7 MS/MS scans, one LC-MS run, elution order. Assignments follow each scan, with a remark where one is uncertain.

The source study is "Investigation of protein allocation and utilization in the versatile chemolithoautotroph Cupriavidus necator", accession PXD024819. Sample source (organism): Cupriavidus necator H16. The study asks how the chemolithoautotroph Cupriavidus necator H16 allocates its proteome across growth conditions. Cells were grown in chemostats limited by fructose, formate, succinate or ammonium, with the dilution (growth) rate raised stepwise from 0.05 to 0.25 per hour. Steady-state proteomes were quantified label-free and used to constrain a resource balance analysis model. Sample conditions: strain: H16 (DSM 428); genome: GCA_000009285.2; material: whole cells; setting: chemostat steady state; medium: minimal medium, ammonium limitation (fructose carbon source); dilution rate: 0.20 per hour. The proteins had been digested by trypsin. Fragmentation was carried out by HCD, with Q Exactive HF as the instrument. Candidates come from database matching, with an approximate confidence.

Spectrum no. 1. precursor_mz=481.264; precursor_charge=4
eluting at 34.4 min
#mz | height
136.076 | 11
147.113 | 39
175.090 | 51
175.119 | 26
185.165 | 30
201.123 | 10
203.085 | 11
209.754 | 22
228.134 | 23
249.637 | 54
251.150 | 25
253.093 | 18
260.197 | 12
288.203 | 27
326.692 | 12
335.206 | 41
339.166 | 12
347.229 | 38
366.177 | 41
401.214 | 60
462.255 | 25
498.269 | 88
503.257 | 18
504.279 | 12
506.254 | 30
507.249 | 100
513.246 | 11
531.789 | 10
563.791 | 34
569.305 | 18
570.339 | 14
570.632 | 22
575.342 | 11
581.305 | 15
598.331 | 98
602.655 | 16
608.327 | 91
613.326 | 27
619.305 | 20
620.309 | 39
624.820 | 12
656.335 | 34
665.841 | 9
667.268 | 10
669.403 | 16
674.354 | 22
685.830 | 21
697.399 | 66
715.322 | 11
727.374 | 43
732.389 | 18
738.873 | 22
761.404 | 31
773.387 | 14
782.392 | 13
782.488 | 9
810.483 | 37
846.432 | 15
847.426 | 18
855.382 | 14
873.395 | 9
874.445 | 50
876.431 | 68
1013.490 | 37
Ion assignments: 147.11 y1+, 185.17 a2+, 201.12 int SL, 251.15 int IH, 253.09 int HD, 260.20 y2+, 347.23 y3+, 366.18 int IHD, 462.26 y4+, 507.25 y9++, 563.79 y10++, 570.34 a5+, 570.63 y15+++, 575.34 y5+, 581.31 b5-NH3+, 598.33 b5+, 608.33 y16+++, 613.33 y11++, 665.84 b12-NH3++, 669.40 a6+, 674.35 b12++, 697.40 b6+, 761.40 y7+, 846.43 y15-H2O++, 876.43 y8+, 1013.49 y9+
Leading candidate: VLRNN(deam)VVIHDGELDSLK, 50%; or VLRN(deam)NVVIHDGELDSLK, 45%
Protein match: Translation initiation factor IF-2 (infB, Q0K9B9); Precursor neutral mass: 1921.027 Da

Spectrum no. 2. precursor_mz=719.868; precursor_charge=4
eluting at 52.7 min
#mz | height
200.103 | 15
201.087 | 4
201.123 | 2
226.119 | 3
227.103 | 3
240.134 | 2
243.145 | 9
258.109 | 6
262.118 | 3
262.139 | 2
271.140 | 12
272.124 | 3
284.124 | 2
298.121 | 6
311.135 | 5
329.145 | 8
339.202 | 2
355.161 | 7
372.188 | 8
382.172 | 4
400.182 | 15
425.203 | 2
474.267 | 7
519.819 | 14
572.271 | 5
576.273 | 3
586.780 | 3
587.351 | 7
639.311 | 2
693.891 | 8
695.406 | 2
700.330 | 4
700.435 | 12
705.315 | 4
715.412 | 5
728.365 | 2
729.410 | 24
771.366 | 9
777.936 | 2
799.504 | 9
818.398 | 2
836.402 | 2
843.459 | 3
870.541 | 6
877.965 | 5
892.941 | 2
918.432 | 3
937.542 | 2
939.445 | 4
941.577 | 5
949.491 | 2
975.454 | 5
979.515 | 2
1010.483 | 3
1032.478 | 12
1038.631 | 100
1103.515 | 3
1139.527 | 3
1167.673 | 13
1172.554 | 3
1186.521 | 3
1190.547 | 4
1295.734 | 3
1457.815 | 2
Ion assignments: 262.12 int GGF, 262.14 y2+, 425.20 y3+, 572.27 y4+, 693.89 b12++, 700.33 y5+, 729.41 b13++, 771.37 y6+, 777.94 b14++, 843.46 b15++, 877.97 b16-H2O++, 918.43 y7+, 975.45 y8+, 979.52 b19++, 1032.48 y9+, 1103.52 y10+, 1190.55 y11+, 1457.82 b13+
Leading candidate: KAVLLSFRLEDNAPMSAGGFAQFYDK with an M+1 precursor, 99%
Backbone bonds with an ion: 13 of 25; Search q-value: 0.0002; Protein match: 2,3,4,5-tetrahydropyridine-2,6-dicarboxylate N-succinyltransferase (dapD, Q0KA05); Precursor neutral mass: 2875.443 Da (M+1 peak); Order not shown by the fragments: K1-N12, D25-K26

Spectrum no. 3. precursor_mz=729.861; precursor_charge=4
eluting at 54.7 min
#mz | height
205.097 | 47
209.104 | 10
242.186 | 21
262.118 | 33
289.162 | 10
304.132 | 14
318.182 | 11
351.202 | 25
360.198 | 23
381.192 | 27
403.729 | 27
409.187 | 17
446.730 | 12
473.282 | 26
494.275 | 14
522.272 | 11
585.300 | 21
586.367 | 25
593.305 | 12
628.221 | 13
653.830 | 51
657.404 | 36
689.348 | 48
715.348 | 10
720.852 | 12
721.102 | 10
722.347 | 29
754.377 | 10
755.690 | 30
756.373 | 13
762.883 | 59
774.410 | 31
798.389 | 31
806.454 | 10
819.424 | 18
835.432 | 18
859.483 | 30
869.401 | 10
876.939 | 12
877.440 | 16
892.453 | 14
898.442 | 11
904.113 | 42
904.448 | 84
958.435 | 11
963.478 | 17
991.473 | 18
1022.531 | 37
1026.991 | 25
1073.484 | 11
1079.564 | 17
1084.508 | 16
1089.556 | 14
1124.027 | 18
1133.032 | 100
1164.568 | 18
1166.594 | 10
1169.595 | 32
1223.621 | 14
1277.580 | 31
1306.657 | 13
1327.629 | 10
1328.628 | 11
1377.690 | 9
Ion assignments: 205.10 b2+, 209.10 int AH, 242.19 int IK, 262.12 b3+, 318.18 int GFI, 351.20 y3+, 381.19 a4+, 403.73 y7++, 409.19 b4+, 494.28 a5+, 522.27 b5+, 585.30 y10++, 653.83 y11++, 689.35 y12++, 754.38 y13-NH3++, 755.69 y21+++, 762.88 y13++, 798.39 y22+++, 806.45 y7+, 819.42 y14++, 876.94 y15++, 877.44 y15++ isotope, 904.11 y25+++, 904.45 y25+++ isotope, 991.47 y18++, 1022.53 y9+, 1026.99 y19++, 1084.51 y20++, 1124.03 y21-H2O++, 1133.03 y21++, 1169.60 y10+, 1277.58 b13+, 1306.66 y11+, 1377.69 y12+
Leading candidate: GFGFIKPDAGGDDLFAHFSEIRADGFK with an M+2 precursor, 99%
Backbone bonds with an ion: 17 of 26; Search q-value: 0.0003; Precursor neutral mass: 2915.415 Da (M+2 peak); Order not shown by the fragments: G1-F2, G10-D12, S19-E20, I21-D24, G25-K27

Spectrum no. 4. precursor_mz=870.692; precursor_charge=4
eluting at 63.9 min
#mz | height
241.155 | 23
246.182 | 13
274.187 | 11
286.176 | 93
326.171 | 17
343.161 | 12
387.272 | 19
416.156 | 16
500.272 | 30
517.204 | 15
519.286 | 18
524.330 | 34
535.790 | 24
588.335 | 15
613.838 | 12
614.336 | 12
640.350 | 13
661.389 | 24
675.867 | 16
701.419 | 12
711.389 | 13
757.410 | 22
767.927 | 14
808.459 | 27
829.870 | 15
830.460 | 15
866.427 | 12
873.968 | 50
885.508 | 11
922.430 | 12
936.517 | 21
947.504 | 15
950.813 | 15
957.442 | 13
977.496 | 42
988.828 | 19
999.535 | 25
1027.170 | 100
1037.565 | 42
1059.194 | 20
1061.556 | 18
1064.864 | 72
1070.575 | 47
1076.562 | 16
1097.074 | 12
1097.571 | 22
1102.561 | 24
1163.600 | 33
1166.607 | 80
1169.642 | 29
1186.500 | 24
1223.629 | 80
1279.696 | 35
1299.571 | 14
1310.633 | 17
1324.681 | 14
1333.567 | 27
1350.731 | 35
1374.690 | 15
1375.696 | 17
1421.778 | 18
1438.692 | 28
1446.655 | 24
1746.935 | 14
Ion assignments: 274.19 y2+, 286.18 b3+, 326.17 int PDL, 343.16 int LN(deam)N, 387.27 y3+, 416.16 int YDH, 519.29 y8++, 524.33 y4+, 640.35 y10++, 661.39 y5+, 675.87 y11++, 711.39 y12++, 767.93 y13++, 808.46 y6+, 873.97 y15++, 936.52 y7+, 947.50 y16++, 950.81 y24+++, 988.83 y25+++, 1027.17 y26+++, 1037.57 y8+, 1061.56 y18++, 1064.86 y27+++, 1097.07 y19++, 1097.57 y19++ isotope, 1102.56 y28+++, 1166.61 y9+, 1279.70 y10+, 1350.73 y11+, 1421.78 y12+, 1746.94 y15+
Leading candidate: TAILN(deam)NLEYDHADIFPDLAAIETQFHHLVR with an M+2 precursor, 50%; or TAILNN(deam)LEYDHADIFPDLAAIETQFHHLVR with an M+2 precursor, 40%
Protein match: UDP-N-acetylmuramate--L-alanyl-gamma-D-glutamyl-meso-2,6-diaminoheptandioate ligase (murC1, Q0K6X9); Precursor neutral mass: 3478.739 Da (M+2 peak)

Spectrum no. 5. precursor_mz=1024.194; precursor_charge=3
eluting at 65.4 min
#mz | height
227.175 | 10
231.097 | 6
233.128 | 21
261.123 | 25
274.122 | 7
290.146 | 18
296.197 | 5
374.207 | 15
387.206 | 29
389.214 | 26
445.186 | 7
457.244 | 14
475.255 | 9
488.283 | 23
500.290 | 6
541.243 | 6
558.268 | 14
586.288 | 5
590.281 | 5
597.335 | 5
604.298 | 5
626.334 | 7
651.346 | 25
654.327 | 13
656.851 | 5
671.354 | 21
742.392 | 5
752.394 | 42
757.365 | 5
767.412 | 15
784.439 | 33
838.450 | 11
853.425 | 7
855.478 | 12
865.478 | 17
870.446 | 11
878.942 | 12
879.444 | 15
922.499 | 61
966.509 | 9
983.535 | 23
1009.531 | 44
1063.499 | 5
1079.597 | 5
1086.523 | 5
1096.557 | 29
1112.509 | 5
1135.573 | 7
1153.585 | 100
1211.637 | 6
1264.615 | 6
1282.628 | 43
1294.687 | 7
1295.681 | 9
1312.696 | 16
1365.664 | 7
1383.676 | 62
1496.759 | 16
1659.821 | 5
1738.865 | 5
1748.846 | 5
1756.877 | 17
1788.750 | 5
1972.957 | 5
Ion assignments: 227.18 b2+, 231.10 int TE, 233.13 int PY-CO, 261.12 int PY, 274.12 int IC(cam), 290.15 y2+, 374.21 int PYL, 387.21 b3+, 389.21 y3+, 445.19 int C(cam)LGN, 475.26 int TPYL, 488.28 y4+, 500.29 b4+, 604.30 int PYLTE, 651.35 y5+, 654.33 b6-NH3+, 671.35 b6+, 752.39 y6+, 767.41 b7-NH3+, 784.44 b7+, 838.45 b8-NH3+, 855.48 b8+, 865.48 y7+, 878.94 y16++, 879.44 y16++ isotope, 922.50 y8+, 966.51 b9-NH3+, 983.54 b9+, 1009.53 y9+, 1079.60 b10-NH3+, 1096.56 y10+, 1135.57 y11-H2O+, 1153.59 y11+, 1211.64 b11+, 1264.62 y12-H2O+, 1282.63 y12+, 1294.69 b12-H2O+, 1295.68 b12-H2O+ isotope, 1312.70 b12+, 1365.66 y13-H2O+, 1383.68 y13+, 1496.76 y14+, 1659.82 y15+, 1738.87 y16-H2O+, 1756.88 y16+, 1972.96 y18+
Leading candidate: IIC(cam)LGNIAQIDTPYLTEGSSGLTYVVDR with an M+2 precursor, 99%
Backbone bonds with an ion: 24 of 27; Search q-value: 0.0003; Protein match: PhoH family protein (H16_A2270, Q0K9F4); Precursor neutral mass: 3069.560 Da (M+2 peak); Order not shown by the fragments: G5-N6, D27-R28

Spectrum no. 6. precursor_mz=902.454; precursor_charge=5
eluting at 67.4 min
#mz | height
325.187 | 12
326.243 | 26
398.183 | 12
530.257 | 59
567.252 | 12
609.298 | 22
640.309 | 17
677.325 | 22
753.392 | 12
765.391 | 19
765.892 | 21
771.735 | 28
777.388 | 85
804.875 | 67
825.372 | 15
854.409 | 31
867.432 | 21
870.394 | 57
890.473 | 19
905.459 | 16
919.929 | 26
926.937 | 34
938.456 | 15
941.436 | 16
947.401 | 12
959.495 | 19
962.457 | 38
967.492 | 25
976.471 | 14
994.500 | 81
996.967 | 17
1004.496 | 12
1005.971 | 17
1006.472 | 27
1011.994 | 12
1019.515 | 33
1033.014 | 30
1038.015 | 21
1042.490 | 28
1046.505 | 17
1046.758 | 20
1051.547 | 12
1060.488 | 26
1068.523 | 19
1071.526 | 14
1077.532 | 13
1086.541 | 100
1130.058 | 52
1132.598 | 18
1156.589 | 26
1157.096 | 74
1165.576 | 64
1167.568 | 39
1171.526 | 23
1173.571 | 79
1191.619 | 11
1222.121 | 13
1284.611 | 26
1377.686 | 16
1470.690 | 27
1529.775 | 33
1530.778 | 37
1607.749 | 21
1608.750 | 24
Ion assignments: 326.24 b3+, 398.18 int HYP, 530.26 y4+, 677.33 y5+, 777.39 y20+++, 941.44 y7+, 967.49 b17++, 994.50 y16++, 1033.01 b18++, 1038.02 y17++, 1042.49 y8+, 1077.53 y18-H2O++, 1086.54 y18++, 1130.06 y19++, 1165.58 y20++, 1171.53 y9+, 1222.12 y21++, 1284.61 y10+, 1470.69 y11+, 1607.75 y12+, 1608.75 y12+ isotope
Leading candidate: LIVPGFIDTHVHYPQTDMIASPSPGLLHWLETYTFPEER with an M+1 precursor, 90%
Backbone bonds with an ion: 16 of 38; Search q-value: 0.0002; Protein match: Guanine deaminase (guaD, Q0KCW6); Precursor neutral mass: 4507.234 Da (M+1 peak); Order not shown by the fragments: L1-V3, P4-D17, P24-L27, Y33-T34, P36-R39

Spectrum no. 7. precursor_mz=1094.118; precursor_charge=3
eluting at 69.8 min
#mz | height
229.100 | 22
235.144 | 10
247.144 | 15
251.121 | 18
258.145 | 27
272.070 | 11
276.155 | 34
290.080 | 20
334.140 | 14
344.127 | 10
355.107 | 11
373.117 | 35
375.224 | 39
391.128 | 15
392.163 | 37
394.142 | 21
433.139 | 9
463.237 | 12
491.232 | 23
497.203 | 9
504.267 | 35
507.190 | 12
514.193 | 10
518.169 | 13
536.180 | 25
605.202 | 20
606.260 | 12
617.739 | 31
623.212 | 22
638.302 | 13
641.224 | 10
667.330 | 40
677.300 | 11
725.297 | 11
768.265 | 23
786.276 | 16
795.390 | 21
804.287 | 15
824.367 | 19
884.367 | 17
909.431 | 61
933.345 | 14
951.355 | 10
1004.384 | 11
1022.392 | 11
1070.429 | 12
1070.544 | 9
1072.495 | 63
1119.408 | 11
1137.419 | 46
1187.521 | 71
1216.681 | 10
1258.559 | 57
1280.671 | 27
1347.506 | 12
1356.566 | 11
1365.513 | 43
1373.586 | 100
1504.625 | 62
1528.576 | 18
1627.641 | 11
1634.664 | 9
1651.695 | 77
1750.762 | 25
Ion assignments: 229.10 int PM, 247.14 int VF, 258.15 y2-H2O+, 272.07 b2-H2O+, 276.16 y2+, 290.08 b2+, 334.14 int FAD, 344.13 int DPM, 373.12 b3-H2O+, 375.22 y3+, 391.13 b3+, 392.16 int PMY, 394.14 int FMD, 433.14 int MDAD, 491.23 int PMYV, 497.20 int YFAD, 504.27 y4+, 507.19 int DPMY, 536.18 b4-H2O+, 623.21 b5-H2O+, 638.30 int PMYVF, 641.22 b5+, 667.33 y5+, 786.28 b6-H2O+, 795.39 y6+, 804.29 b6+, 909.43 y7+, 933.35 b7-H2O+, 951.36 b7+, 1004.38 b8-H2O+, 1022.39 b8+, 1072.50 y8+, 1119.41 b9-H2O+, 1137.42 b9+, 1187.52 y9+, 1258.56 y10+, 1347.51 b11-H2O+, 1356.57 y11-NH3+, 1365.51 b11+, 1373.59 y11+, 1504.63 y12+, 1528.58 b12+, 1627.64 b13+, 1634.66 y13-NH3+, 1651.70 y13+, 1750.76 y14+
Leading candidate: EC(cam)TYSYFADPMYVFMDADYNQYEVEK with an M+2 precursor, 99%
Backbone bonds with an ion: 21 of 25; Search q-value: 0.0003; Protein match: Elongation factor P (efp, Q0K8N9); Precursor neutral mass: 3279.332 Da (M+2 peak); Order not shown by the fragments: E1-C2, Y4-S5, P10-M11, E25-K26